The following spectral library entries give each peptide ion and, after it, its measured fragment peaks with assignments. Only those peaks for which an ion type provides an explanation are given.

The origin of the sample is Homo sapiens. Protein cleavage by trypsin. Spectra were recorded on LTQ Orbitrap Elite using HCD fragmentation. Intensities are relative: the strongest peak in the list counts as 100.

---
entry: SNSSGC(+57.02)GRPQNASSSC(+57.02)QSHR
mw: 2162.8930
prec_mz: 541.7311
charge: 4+
mz: [101.071, 110.072, 133.043, 147.077, 157.061, 174.088, 175.072, 175.119, 184.072, 185.056, 186.088, 202.083, 218.058, 226.119, 271.104, 272.086, 289.116, 312.179, 340.165, 344.155, 359.120, 387.670, 399.211, 421.191, 431.188, 474.700, 510.237, 524.576, 527.271, 577.915, 596.926, 625.934, 654.947, 679.797, 687.297, 774.334, 777.847, 786.361, 843.359, 861.362, 866.378, 885.890, 886.381, 894.884, 930.385, 938.397, 948.401, 1019.427]
intensity: [7, 9, 28, 26, 60, 21, 22, 30, 8, 44, 6, 100, 6, 8, 10, 18, 14, 15, 6, 10, 7, 12, 34, 17, 23, 19, 7, 13, 32, 12, 32, 24, 9, 9, 35, 32, 11, 34, 9, 50, 19, 5, 8, 36, 6, 6, 43, 7]
assignment: ["immonium Q", "immonium H", "immonium C(cam)", "internal SS-CO", "internal SS-H2O", "a2", "internal SS", "y1", "b2-H2O", "b2-NH3", "internal NA", "b2", "internal GC(+57.02)", "internal PQ", "b3-H2O", "b3-NH3", "b3", "y2", "internal PQN", "y5 2+", "b4-NH3", "y6 2+", "y3", "y11 3+", "y7 2+", "y8 2+", "y4-NH3", "y14 3+", "y4", "y15 3+", "y16 3+", "y17 3+", "y18 3+", "y12 2+", "y5", "y6", "y14-NH3 2+", "y14 2+", "y7-H2O", "y7", "y15 2+", "y16-H2O 2+", "y16-NH3 2+", "y16 2+", "y8-H2O", "y17 2+", "y8", "y9"]
Chance of being right: 99%

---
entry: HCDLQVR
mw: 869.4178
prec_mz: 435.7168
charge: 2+
mz: [101.071, 110.072, 112.088, 158.093, 175.119, 213.081, 241.076, 257.161, 274.188, 332.127, 338.093, 356.104, 385.219, 402.244, 426.716, 469.186, 515.336, 597.250, 630.358, 716.340, 733.367]
intensity: [9, 100, 4, 4, 23, 9, 15, 4, 2, 2, 2, 2, 3, 4, 4, 3, 21, 3, 17, 2, 46]
assignment: ["immonium Q", "immonium H", "immonium R-NH3", "y1-NH3", "y1", "a2", "b2", "y2-NH3", "y2", "internal CDL", "b3-H2O", "b3", "y3-NH3", "y3", "precursor-H2O 2+", "b4", "y4", "b5", "y5", "y6-NH3", "y6"]
Chance of being right: 99%

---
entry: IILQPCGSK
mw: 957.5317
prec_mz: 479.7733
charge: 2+
mz: [101.071, 129.102, 130.086, 147.113, 199.181, 227.175, 234.144, 242.149, 258.091, 291.166, 340.260, 345.122, 355.234, 394.174, 473.219, 491.228, 601.279, 602.261, 619.285, 714.359, 732.370, 845.453]
intensity: [3, 12, 3, 4, 95, 42, 2, 14, 2, 6, 1, 6, 2, 5, 11, 100, 8, 19, 6, 2, 52, 11]
assignment: ["immonium Q", "y1-H2O", "y1-NH3", "y1", "a2", "b2", "y2", "internal LQ", "internal PCG", "y3", "b3", "internal PCGS", "internal ILQ", "y4", "y5-H2O", "y5", "y6-H2O", "y6-NH3", "y6", "y7-H2O", "y7", "y8"]
Chance of being right: 99%

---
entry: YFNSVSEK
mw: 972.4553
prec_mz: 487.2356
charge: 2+
mz: [102.056, 120.081, 129.103, 130.086, 136.076, 147.113, 187.108, 202.083, 258.145, 262.121, 276.156, 283.144, 301.150, 311.139, 345.174, 349.150, 363.187, 444.245, 462.254, 549.288, 645.322, 646.305, 663.331, 793.373, 810.399]
intensity: [3, 27, 11, 6, 100, 9, 2, 3, 4, 2, 4, 51, 4, 6, 2, 2, 21, 2, 6, 9, 2, 6, 37, 2, 20]
assignment: ["immonium E", "immonium F", "y1-H2O", "y1-NH3", "immonium Y", "y1", "internal SV", "internal NS", "y2-H2O", "internal FN", "y2", "a2", "internal NSV", "b2", "y3-H2O", "internal FNS", "y3", "y4-H2O", "y4", "y5", "y6-H2O", "y6-NH3", "y6", "y7-NH3", "y7"]
Chance of being right: 99%